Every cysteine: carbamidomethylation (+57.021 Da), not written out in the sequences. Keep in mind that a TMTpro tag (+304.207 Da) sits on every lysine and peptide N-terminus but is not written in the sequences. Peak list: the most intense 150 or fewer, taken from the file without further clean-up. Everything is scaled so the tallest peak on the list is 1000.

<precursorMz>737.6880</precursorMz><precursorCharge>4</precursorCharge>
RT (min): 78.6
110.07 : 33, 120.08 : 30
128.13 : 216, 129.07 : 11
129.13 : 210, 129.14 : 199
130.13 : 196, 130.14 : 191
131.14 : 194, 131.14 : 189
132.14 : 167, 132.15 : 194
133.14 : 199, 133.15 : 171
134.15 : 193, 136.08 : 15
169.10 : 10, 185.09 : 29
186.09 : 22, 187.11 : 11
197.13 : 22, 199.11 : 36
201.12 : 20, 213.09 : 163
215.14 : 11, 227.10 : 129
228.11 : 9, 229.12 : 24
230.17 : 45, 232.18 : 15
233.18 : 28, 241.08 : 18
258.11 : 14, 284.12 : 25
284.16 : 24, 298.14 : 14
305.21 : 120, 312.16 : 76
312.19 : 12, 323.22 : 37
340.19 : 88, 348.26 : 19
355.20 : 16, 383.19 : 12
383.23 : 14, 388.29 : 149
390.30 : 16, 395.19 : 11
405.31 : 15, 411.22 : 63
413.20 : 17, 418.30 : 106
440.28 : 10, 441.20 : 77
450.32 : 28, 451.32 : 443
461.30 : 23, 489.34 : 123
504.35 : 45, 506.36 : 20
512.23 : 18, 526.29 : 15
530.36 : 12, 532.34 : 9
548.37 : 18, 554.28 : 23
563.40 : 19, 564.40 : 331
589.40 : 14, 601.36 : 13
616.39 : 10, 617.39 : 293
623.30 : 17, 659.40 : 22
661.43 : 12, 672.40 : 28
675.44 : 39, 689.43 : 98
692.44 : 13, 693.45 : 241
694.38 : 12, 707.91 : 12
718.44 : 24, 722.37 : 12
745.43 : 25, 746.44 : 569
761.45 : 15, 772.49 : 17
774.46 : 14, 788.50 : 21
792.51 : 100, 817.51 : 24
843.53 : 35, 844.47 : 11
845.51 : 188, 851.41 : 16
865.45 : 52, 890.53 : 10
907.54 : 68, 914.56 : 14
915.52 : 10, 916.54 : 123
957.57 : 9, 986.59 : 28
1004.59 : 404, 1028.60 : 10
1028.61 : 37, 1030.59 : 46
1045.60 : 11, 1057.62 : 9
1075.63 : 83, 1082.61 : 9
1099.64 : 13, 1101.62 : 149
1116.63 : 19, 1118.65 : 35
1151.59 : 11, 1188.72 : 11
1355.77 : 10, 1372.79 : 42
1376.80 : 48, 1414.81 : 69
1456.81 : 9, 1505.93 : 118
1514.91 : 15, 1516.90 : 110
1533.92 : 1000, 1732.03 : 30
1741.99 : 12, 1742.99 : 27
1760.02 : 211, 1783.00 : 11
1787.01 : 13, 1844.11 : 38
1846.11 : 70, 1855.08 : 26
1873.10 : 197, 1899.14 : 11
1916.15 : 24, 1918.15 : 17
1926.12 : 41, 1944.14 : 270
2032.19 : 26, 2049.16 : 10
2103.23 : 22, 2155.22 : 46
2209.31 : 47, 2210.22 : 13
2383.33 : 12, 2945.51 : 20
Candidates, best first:
- LAQEVANAKPEIAPDVELK, 99%
Formula: C114[13C]21H226N26[15N]6O39
Precursor error: +0.6 ppm
Intensity explained: 85%
Bonds covered: 17 of 18
Taxon: Rattus norvegicus
Observed mass: 2946.723 Da
Order not fixed by the main ion series: P10-E11
Annotation:
m/z 128.13: tag reporter
m/z 129.13: tag reporter
m/z 129.14: tag reporter
m/z 130.13: tag reporter
m/z 130.14: tag reporter
m/z 131.14: tag reporter
m/z 131.14: tag reporter
m/z 132.14: tag reporter
m/z 132.15: tag reporter
m/z 133.14: tag reporter
m/z 133.15: tag reporter
m/z 134.15: tag reporter
m/z 169.10: int. AP
m/z 185.09: int. PD-CO
m/z 186.09: int. AN
m/z 199.11: int. PE-CO
m/z 201.12: int. EV-CO
m/z 213.09: int. PD
m/z 227.10: int. PE
m/z 228.11: int. PE 13C
m/z 229.12: int. EV
m/z 258.11: int. QE
m/z 284.12: int. APD
m/z 305.21: tag ion
m/z 312.16: int. PDV
m/z 340.19: int. PEI
m/z 383.19: int. APDV
m/z 390.30: a1
m/z 411.22: int. PEIA
m/z 418.30: b1
m/z 441.20: int. PDVE
m/z 451.32: y1
m/z 489.34: b2
m/z 504.35: int. AK
m/z 530.36: int. KP
m/z 554.28: int. PDVEL
m/z 564.40: y2
m/z 589.40: a3
m/z 617.39: b3
m/z 623.30: int. PEIAPD
m/z 659.40: int. KPE
m/z 675.44: y3-H2O
m/z 689.43: int. ANAK
m/z 693.45: y3
m/z 707.91: y10++
m/z 718.44: a4
m/z 746.44: b4
m/z 772.49: int. KPEI
m/z 792.51: y4
m/z 817.51: a5
m/z 845.51: b5
m/z 907.54: y5
m/z 916.54: b6
m/z 986.59: y6-H2O
m/z 1004.59: y6
m/z 1030.59: b7
m/z 1057.62: y7-H2O
m/z 1075.63: y7
m/z 1101.62: b8
m/z 1188.72: y8
m/z 1414.81: y10
m/z 1505.93: a9
m/z 1516.90: b9-NH3
m/z 1533.92: b9
m/z 1732.03: a11
m/z 1742.99: b11-NH3
m/z 1760.02: b11
m/z 1873.10: b12
m/z 1916.15: a13
m/z 1918.15: y12
m/z 1926.12: b13-H2O
m/z 1944.14: b13
m/z 2032.19: y13
m/z 2103.23: y14

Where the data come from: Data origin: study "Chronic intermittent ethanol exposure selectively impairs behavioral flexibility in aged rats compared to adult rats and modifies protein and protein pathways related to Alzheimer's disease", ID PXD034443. Source species: Rattus norvegicus. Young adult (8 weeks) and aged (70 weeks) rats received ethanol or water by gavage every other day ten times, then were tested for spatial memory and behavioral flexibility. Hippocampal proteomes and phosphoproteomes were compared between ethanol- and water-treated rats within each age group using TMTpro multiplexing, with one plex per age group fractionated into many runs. Conditions of this sample: material: hippocampus; time: aged (70 weeks old at start); tmt mix: ethanol gavage and water gavage rats; fraction: 2. The peptides come from proteins digested with trypsin. Spectrometer: Q Exactive HF.